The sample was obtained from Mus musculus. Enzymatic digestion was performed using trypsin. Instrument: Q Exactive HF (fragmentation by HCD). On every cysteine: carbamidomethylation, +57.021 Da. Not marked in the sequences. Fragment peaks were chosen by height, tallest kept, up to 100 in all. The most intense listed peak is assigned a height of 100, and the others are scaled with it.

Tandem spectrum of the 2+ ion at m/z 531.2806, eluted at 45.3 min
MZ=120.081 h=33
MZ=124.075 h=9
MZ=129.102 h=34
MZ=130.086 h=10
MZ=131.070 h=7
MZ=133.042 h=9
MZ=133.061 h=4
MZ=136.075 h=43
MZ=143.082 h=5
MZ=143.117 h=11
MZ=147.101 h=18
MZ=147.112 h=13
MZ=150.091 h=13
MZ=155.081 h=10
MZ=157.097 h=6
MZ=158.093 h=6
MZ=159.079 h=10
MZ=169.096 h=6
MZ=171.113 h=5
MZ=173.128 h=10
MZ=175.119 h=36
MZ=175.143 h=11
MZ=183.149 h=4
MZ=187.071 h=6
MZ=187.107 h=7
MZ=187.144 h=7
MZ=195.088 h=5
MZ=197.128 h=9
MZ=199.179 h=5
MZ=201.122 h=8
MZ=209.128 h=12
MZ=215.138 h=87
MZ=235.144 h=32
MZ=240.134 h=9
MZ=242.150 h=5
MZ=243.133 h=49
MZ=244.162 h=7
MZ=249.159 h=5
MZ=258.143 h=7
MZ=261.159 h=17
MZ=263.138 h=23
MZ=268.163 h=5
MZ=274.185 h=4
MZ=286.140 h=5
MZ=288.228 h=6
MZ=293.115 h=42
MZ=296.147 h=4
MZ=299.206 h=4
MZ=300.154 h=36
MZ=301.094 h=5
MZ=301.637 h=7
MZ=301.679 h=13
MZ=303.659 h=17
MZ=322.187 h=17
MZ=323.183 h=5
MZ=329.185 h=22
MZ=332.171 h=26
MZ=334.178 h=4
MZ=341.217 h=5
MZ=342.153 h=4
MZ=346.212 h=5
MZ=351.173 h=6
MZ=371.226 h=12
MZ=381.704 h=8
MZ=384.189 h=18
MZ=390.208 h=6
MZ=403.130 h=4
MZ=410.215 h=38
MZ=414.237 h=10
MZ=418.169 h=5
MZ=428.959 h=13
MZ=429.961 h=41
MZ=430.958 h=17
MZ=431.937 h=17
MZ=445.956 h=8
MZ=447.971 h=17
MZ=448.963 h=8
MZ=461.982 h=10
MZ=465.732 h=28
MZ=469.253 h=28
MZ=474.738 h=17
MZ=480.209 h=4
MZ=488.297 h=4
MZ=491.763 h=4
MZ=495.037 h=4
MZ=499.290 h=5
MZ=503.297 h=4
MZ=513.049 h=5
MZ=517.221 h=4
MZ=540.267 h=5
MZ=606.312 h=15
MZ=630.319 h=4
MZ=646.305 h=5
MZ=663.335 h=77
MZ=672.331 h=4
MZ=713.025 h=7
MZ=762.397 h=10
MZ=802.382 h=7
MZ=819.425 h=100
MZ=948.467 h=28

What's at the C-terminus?
R, that is, arginine.

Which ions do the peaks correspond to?
y1 175.12 | y2 322.19 | y3 469.25 | y4 606.31 | y4(2+) 303.66 | y5 663.34 | y5(2+) 332.17 | y6 762.40 | y6(2+) 381.70 | y7 819.43 | y7(2+) 410.22 | y8 948.47 | y8(2+) 474.74 | b2 243.13 | b3 300.15 | y1-NH3 158.09 | y5-NH3 646.31 | y8-H2O(2+) 465.73 | a2 215.14 | int. GV-CO 129.10 | int. GV 157.10 | int. EG 187.07 | int. GH 195.09 | int. EGV 286.14 | int. GHF 342.15 | imm. F 120.08

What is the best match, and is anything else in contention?
LEGVGHFFR
Estimated confidence: 99%

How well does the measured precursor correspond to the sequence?
The m/z calculates to 531.2800, so the error is +1.2 ppm.